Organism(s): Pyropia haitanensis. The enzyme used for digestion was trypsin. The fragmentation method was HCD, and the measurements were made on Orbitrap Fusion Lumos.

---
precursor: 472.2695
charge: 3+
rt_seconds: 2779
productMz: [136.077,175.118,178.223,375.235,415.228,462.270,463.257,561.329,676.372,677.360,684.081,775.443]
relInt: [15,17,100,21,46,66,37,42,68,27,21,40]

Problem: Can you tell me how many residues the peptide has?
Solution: It has 13 residues.

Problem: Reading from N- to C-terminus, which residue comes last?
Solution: Arginine, symbol R.

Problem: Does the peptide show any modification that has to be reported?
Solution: No modification to report.

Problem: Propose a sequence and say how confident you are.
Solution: VLENLAVDVSSIR
Est. probability: 99%

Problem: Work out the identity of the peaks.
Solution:
mz,ion
175.118,y1
375.235,y3
415.228,y8-NH3^2
462.270,y4
561.329,y5
676.372,y6
775.443,y7